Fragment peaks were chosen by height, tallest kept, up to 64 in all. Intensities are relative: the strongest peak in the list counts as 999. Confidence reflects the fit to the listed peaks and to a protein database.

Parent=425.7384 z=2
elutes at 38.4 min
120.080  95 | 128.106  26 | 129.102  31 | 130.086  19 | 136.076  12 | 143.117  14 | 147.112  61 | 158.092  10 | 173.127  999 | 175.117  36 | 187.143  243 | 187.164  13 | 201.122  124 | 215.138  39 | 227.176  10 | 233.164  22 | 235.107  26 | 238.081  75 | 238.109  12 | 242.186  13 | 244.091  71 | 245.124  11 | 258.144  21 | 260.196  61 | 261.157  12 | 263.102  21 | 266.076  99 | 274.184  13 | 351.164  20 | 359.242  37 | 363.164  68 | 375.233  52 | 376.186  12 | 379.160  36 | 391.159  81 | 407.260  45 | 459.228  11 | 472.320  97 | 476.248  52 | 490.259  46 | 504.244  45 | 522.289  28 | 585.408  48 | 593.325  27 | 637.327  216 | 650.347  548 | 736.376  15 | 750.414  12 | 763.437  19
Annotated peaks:
120.080,F immonium
129.102,y1-H2O
130.086,y1-NH3
147.112,y1
173.127,a2
201.122,b2
233.164,internal-FL-CO
235.107,internal-DF-CO
242.186,y2-H2O
244.091,internal-GAD
258.144,b3
260.196,y2
261.157,internal-FL
263.102,internal-DF
376.186,internal-DFL
391.159,internal-GADF
407.260,y3
522.289,y4
593.325,y5
650.347,y6
763.437,y7
Suggested sequence: SLGADFLK (99%)
Modifications: none
Calculated mass: 849.4596 Da
Precursor error: +3.1 ppm
Intensity explained: 63%
Bond coverage: 7 of 7
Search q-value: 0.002
Order not shown by the fragments: none

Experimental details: Sample origin: Caenorhabditis elegans. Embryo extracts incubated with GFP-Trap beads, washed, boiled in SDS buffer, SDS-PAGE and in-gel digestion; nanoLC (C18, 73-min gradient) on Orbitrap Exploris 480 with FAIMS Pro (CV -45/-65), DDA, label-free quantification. Sample details: material: embryos; treatment: heat stress (26 °C); extract: GFP-Trap immunoprecipitation. The digestion used trypsin. Instrument used: Orbitrap Exploris 480. Fragmentation used: HCD.